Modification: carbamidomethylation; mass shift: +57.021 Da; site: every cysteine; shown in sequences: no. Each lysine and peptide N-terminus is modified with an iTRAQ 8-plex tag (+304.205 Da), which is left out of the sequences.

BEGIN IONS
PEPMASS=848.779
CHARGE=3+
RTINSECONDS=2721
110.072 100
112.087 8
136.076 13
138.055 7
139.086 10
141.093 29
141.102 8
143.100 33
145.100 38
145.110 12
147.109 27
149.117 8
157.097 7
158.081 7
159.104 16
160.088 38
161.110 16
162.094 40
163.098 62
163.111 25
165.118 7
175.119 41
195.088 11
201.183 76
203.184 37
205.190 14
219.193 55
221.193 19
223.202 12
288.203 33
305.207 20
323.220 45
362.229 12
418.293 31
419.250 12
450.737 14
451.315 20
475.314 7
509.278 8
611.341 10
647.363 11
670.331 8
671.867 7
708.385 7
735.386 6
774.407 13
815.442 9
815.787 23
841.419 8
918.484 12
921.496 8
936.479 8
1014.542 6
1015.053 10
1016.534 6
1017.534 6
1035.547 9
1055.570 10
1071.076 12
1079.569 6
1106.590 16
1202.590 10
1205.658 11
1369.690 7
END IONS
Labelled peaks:
451.32	y1 +K
611.34	y2 +C
774.41	y3 +Y
1016.53	y5 +EI
1202.59	y7 +GE
670.33	y8²⁺ +H
419.25	b1 +N
647.36	b3 +LD
936.48	b6 +STT
1035.55	b7 +V
1106.59	b8 +A
1205.66	b9 +V
671.87	b10²⁺ +H
918.48	b6-H2O
1017.53	b7-H2O
110.07	Imm-H
136.08	Imm-Y
Sequence: NLDSTTVAVHGEEIYCK [99%]
Modified residues: only the fixed ones | Chemical formula: C96[13C]14H178N28[15N]2O36S | Monoisotopic mass: 2543.3151 Da | Backbone bonds with an ion: 11 of 16 | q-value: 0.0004 | Organism: Homo sapiens | Precursor neutral mass: 2543.315 Da

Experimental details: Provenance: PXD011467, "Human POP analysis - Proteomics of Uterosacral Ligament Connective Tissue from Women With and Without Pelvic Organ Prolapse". The sample originates from Homo sapiens. Tissue ground in liquid nitrogen, extracted in SDS/DTT/Tris buffer at 95 °C with sonication, tryptic digestion, iTRAQ labelling, LC-MS/MS on a Q Exactive. The digest was prepared with trypsin. Instrument used: Q Exactive.